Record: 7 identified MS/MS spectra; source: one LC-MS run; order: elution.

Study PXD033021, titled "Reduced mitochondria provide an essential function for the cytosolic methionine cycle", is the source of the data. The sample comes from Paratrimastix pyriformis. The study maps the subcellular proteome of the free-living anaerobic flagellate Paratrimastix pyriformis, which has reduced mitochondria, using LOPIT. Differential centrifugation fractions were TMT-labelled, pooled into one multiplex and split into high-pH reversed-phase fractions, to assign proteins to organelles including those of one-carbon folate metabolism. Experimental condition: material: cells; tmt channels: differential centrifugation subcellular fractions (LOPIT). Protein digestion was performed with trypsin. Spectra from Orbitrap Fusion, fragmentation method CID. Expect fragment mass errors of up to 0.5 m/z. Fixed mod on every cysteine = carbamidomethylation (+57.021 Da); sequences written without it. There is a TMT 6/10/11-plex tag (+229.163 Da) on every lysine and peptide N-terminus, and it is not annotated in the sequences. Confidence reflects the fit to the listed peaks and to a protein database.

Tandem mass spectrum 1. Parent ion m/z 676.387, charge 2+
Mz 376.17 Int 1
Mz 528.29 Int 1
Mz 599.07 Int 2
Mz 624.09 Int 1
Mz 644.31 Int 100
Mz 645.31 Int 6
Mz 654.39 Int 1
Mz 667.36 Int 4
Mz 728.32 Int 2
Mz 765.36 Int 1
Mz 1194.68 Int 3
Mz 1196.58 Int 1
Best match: GAGLAQ[Deamidated]M[Oxidation]TK
ID confidence: high, 85%
Theoretical neutral mass: 1350.7583 Da
Share of listed intensity explained: 7%
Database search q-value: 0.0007
Observed mass: 1350.759 Da
Marked peaks: 376.17 -> y1 +K; 528.29 -> b4; 728.32 -> b6 +AQ[Deamidated]; 667.36 -> precursor-H2O^2+

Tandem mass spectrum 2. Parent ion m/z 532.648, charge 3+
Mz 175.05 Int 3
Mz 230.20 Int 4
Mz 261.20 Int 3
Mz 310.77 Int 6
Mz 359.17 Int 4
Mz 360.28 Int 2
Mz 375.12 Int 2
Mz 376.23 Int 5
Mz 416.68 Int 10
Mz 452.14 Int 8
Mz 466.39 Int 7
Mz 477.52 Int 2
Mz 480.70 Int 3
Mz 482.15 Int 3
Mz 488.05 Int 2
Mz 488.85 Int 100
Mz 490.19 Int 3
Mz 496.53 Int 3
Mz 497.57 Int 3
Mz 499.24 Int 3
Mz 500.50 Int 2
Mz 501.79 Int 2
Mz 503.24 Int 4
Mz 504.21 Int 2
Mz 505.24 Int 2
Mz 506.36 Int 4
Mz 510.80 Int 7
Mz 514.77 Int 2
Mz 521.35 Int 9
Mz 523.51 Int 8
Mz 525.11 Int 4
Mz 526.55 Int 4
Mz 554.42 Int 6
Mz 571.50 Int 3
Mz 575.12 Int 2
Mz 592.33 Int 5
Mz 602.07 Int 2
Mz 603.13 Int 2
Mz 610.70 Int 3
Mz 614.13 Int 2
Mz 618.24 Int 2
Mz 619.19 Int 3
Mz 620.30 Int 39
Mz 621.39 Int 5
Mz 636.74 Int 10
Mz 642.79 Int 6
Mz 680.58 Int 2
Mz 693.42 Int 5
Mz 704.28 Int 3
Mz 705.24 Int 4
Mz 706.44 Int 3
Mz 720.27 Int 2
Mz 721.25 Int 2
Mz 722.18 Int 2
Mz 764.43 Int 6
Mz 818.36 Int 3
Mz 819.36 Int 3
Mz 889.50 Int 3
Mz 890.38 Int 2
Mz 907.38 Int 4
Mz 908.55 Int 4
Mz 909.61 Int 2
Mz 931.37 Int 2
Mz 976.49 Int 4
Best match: GPHVPN[Deamidated]AGFIK
ID confidence: very high, 98%
Theoretical neutral mass: 1594.9237 Da
Share of listed intensity explained: 55%
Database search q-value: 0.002
Observed mass: 1594.922 Da
Marked peaks: 376.23 -> y1 +K; 693.42 -> y4 +GFI; 764.43 -> y5 +A; 976.49 -> y7 +PN[Deamidated]; 488.85 -> y7^2+; 521.35 -> b3 +GPH; 620.30 -> b4 +V; 416.68 -> b6^2+ +PN[Deamidated]; 452.14 -> b7^2+ +A; 554.42 -> b9^2+ +GF; 503.24 -> b3-H2O; 621.39 -> b4 iso1

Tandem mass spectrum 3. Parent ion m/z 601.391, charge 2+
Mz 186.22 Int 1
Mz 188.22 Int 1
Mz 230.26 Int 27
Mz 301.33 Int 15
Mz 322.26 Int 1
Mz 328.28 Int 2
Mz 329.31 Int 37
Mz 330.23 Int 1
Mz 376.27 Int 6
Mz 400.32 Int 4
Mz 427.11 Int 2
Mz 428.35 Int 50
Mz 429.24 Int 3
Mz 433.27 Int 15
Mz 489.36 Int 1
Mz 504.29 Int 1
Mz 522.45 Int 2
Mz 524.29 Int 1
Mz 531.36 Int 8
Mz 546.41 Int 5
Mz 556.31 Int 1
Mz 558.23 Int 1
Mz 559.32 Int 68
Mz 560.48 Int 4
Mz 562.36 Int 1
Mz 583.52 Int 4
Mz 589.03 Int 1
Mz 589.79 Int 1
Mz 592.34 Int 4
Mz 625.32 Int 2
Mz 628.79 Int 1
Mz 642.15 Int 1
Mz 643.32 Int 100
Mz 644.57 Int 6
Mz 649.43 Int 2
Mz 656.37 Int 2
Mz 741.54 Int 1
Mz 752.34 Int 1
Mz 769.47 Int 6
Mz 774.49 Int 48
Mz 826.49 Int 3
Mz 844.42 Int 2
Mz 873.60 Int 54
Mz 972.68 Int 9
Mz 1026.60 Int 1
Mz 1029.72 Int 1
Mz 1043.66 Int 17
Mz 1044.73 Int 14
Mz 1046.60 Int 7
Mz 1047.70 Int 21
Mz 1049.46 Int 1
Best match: VVMPLGK
ID confidence: very high, 99%
Theoretical neutral mass: 1200.7670 Da
Share of listed intensity explained: 76%
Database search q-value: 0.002
Observed mass: 1200.767 Da
Marked peaks: 376.27 -> y1 +K; 433.27 -> y2 +G; 546.41 -> y3 +L; 643.32 -> y4 +P; 774.49 -> y5 +M; 873.60 -> y6 +V; 329.31 -> b1 +V; 428.35 -> b2 +V; 559.32 -> b3 +M; 656.37 -> b4 +P; 769.47 -> b5 +L; 826.49 -> b6 +G; 625.32 -> y4-H2O; 301.33 -> a1; 400.32 -> a2; 531.36 -> a3; 592.34 -> precursor-H2O^2+; 429.24 -> b2 iso1; 560.48 -> b3 iso1

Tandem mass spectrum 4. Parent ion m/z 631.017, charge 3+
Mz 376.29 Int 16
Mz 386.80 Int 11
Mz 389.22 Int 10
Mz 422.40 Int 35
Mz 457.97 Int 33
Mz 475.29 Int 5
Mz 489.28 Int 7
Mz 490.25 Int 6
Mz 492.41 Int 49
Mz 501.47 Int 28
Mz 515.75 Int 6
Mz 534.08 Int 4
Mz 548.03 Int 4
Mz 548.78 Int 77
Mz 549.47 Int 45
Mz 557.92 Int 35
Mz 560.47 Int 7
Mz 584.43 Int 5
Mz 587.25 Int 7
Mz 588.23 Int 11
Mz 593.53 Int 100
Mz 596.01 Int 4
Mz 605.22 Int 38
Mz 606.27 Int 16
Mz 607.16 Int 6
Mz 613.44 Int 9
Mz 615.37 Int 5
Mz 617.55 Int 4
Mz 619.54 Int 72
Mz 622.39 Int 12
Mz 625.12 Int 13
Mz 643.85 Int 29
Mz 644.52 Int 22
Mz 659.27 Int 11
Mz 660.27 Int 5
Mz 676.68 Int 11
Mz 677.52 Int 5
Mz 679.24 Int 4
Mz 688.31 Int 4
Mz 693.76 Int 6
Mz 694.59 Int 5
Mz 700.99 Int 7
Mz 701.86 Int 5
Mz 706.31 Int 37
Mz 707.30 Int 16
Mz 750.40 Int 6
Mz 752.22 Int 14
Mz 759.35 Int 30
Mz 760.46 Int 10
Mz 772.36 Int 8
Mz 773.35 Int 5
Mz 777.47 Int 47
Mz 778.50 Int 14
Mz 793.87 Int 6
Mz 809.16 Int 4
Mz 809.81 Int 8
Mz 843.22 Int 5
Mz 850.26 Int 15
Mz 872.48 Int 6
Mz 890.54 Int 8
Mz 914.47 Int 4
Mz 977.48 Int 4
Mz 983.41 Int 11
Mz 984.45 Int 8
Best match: EGTAAIAASLATN[Deamidated]TTLR
ID confidence: high, 95%
Theoretical neutral mass: 1890.0261 Da
Share of listed intensity explained: 61%
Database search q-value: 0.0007
Observed mass: 1890.029 Da
Marked peaks: 389.22 -> y3 +TLR; 605.22 -> y5 +N[Deamidated]T; 706.31 -> y6 +T; 777.47 -> y7 +A; 890.54 -> y8 +L; 977.48 -> y9 +S; 588.23 -> b4; 659.27 -> b5 +A; 772.36 -> b6 +I; 914.47 -> b8 +AA; 457.97 -> b8^2+; 501.47 -> b9^2+ +S; 557.92 -> b10^2+ +L; 593.53 -> b11^2+ +A; 752.22 -> b14^2+ +TN[Deamidated]T; 587.25 -> y5-H2O; 759.35 -> y7-H2O; 983.41 -> b9-H2O; 492.41 -> b9-H2O^2+; 548.78 -> b10-H2O^2+; 625.12 -> precursor-H2O^3+; 606.27 -> y5 iso1; 660.27 -> b5 iso1; 707.30 -> y6 iso1; 760.46 -> y7-H2O iso1; 778.50 -> y7 iso1; 984.45 -> b9-H2O iso1

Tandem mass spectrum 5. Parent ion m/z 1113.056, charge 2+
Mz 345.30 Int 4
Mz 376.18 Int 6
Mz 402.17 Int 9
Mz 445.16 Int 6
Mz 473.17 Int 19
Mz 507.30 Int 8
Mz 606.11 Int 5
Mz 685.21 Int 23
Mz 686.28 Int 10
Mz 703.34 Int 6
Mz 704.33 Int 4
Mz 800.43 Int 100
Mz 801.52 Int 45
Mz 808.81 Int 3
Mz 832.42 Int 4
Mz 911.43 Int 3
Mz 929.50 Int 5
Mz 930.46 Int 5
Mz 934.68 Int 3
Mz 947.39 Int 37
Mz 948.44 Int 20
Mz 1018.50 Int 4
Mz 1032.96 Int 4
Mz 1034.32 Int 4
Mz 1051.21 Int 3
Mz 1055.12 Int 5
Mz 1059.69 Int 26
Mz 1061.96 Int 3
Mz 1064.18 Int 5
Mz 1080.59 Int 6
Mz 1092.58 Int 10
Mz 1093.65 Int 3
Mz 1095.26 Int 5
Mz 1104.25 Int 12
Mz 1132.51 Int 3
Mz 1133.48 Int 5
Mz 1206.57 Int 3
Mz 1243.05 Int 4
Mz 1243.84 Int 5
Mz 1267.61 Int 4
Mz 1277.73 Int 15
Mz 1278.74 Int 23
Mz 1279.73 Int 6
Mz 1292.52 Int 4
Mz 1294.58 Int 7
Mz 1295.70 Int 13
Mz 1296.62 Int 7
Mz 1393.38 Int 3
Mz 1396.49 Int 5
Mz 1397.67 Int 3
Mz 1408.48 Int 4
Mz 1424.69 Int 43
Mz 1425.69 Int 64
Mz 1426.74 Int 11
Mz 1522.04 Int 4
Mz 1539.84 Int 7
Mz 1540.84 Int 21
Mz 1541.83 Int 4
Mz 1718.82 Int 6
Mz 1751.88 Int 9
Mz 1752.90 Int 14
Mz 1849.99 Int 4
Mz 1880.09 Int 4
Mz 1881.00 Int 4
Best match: DGAPDFDANYEPPVMK picked at isotope +1
ID confidence: very high, 98%
Theoretical neutral mass: 2223.0924 Da
Share of listed intensity explained: 58%
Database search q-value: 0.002
Observed mass: 2224.097 Da (M+1 peak)
Marked peaks: 376.18 -> y1 +K; 507.30 -> y2 +M; 703.34 -> y4 +PV; 800.43 -> y5 +P; 1092.58 -> y7 +YE; 1206.57 -> y8 +N; 1277.73 -> y9 +A; 1539.84 -> y11 +FD; 1751.88 -> y13 +PD; 345.30 -> b1 +D; 402.17 -> b2 +G; 473.17 -> b3 +A; 685.21 -> b5 +PD; 832.42 -> b6 +F; 947.39 -> b7 +D; 1018.50 -> b8 +A; 1132.51 -> b9 +N; 1295.70 -> b10 +Y; 1424.69 -> b11 +E; 911.43 -> y6-H2O; 445.16 -> a3; 1267.61 -> a10; 686.28 -> b5 iso1; 801.52 -> y5 iso1; 948.44 -> b7 iso1; 1093.65 -> y7 iso1; 1296.62 -> b10 iso1

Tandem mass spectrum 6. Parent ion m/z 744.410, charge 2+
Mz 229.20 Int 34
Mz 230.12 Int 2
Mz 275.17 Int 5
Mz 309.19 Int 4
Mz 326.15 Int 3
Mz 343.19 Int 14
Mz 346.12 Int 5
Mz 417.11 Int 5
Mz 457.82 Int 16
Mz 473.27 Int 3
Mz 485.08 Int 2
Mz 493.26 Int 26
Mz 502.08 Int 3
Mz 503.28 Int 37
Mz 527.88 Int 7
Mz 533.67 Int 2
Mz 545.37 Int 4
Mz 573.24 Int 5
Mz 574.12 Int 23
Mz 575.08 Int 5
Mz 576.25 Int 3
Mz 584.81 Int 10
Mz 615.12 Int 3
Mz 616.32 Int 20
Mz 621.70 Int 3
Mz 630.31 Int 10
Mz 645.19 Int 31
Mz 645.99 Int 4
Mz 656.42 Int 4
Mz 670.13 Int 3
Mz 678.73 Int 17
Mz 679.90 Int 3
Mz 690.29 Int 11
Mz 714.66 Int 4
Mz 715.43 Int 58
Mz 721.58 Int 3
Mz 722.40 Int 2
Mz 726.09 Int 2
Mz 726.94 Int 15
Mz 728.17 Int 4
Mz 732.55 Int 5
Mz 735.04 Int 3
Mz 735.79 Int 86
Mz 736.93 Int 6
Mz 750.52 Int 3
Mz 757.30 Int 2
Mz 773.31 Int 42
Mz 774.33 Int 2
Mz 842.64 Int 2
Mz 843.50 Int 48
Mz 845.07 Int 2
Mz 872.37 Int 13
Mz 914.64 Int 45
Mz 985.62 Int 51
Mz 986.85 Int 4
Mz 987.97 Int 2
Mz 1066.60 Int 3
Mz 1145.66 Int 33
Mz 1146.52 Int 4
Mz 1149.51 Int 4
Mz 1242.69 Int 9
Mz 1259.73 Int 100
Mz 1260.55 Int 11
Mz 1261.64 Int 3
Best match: SSVLVQAACNPL
ID confidence: very high, 99%
Theoretical neutral mass: 1486.8017 Da
Share of listed intensity explained: 75%
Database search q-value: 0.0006
Observed mass: 1486.805 Da
Marked peaks: 229.20 -> y2 +PL; 343.19 -> y3 +N; 574.12 -> y5 +AC; 645.19 -> y6 +A; 773.31 -> y7 +Q; 872.37 -> y8 +V; 616.32 -> b4; 715.43 -> b5 +V; 843.50 -> b6 +Q; 914.64 -> b7 +A; 1145.66 -> b9 +AC; 1259.73 -> b10 +N; 326.15 -> y3-NH3; 1066.60 -> y10-H2O; 1242.69 -> b10-NH3; 503.28 -> b3 or y4; 985.62 -> b8 or y9; 735.79 -> precursor-H2O^2+; 575.08 -> y5 iso1; 774.33 -> y7 iso1; 1146.52 -> b9 iso1; 1260.55 -> b10 iso1

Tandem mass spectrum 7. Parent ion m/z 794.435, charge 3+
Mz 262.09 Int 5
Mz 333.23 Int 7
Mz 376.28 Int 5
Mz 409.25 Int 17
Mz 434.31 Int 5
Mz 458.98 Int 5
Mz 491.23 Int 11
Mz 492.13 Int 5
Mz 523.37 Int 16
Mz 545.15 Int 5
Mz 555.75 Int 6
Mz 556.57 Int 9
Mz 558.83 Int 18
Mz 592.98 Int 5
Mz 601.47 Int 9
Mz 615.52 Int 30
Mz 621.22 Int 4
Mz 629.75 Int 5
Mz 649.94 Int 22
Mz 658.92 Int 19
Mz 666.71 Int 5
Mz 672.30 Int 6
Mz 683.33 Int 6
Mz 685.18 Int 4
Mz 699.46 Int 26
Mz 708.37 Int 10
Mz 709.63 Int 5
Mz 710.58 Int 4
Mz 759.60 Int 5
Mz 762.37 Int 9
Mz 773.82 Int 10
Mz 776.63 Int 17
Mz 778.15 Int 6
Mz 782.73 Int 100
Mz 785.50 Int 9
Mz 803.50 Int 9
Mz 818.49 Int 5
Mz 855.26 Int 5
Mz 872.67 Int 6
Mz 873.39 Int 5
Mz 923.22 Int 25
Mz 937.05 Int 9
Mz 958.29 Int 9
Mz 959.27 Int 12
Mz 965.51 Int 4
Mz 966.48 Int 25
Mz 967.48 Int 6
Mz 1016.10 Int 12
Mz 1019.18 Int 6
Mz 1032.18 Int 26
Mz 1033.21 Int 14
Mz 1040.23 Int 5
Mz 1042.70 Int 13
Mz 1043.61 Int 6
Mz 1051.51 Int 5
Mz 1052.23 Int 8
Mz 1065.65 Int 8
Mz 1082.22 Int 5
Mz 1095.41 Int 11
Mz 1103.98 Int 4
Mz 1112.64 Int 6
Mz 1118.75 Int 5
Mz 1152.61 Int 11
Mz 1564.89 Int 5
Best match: DKDVEALSVYMQQLQR
ID confidence: very high, 99%
Theoretical neutral mass: 2380.2826 Da
Share of listed intensity explained: 52%
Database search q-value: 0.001
Observed mass: 2380.283 Da
Marked peaks: 672.30 -> y5; 803.50 -> y6 +M; 966.48 -> y7 +Y; 1065.65 -> y8 +V; 1152.61 -> y9 +S; 1564.89 -> y13; 782.73 -> y13^2+; 1019.18 -> y15^2+ +KD; 409.25 -> b3^2+ +DKD; 458.98 -> b4^2+ +V; 523.37 -> b5^2+ +E; 558.83 -> b6^2+ +A; 615.52 -> b7^2+ +L; 658.92 -> b8^2+ +S; 708.37 -> b9^2+ +V; 1040.23 -> b14^2+; 1103.98 -> b15^2+ +Q; 785.50 -> y6-H2O; 773.82 -> y13-H2O^2+; 649.94 -> b8-H2O^2+; 699.46 -> b9-H2O^2+; 967.48 -> y7 iso1